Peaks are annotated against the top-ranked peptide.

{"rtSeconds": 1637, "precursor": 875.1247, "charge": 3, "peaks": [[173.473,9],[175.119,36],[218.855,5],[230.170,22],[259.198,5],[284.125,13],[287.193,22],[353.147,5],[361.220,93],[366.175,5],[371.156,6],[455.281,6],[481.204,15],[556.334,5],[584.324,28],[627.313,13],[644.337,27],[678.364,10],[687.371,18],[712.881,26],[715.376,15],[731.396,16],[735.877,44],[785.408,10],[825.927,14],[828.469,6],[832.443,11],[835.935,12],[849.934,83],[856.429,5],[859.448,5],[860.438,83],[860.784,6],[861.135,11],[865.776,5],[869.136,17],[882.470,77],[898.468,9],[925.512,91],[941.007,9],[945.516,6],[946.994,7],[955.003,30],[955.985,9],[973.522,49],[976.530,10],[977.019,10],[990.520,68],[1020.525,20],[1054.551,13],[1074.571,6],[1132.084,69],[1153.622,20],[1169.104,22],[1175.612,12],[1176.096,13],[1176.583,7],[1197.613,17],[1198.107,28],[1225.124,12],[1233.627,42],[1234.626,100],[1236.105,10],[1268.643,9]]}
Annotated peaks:
y1 175.12
y3 361.22
y6 644.34
y7 715.38
y8 828.47
y9 925.51
y10 1054.55
y11 1153.62
y12 1268.64
y13^2 712.88
y15^2 825.93
y16^2 882.47
y17^2 946.99
y18^2 1020.53
y21^2 1169.10
b1 287.19
b3 455.28
b4 584.32
b5 731.40
b6 860.44
b7 973.52
b10^2 678.36
b11^2 735.88
b12^2 785.41
b13^2 849.93
b14^2 898.47
b15^2 955.00
b16^2 990.52
b18^2 1074.57
b19^2 1132.08
b21^2 1225.12
y6-NH3 627.31
a1 259.20
a4 556.33
a6 832.44
PAD internal 284.13
PADS internal 371.16
cleaved tag 230.17
Proposed sequence: (+229.16)-GPAEFELPERDVEPLAPADSVR
Confidence: confident
Lower-ranked matches: none in contention
Formula: C113[13C]4H184N29[15N]O38
Theoretical neutral mass: 2622.3492 Da
Error: +1.2 ppm
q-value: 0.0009
Protein: SAM domain-containing protein (CHLRE_16g687966v5, A0A2K3CW66)
Residues: 738-759
Measured neutral mass: 2622.352 Da
Order taken from the database: P2-A3, P8-E9, P17-A18, S20-V21

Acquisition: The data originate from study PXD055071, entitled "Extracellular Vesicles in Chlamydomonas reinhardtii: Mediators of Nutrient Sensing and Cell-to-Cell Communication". Sample source (organism): Chlamydomonas reinhardtii. Experimental condition: material: extracellular vesicles from culture medium. enzyme=trypsin. The mass spectrometer used was Orbitrap Fusion, with HCD as the fragmentation method.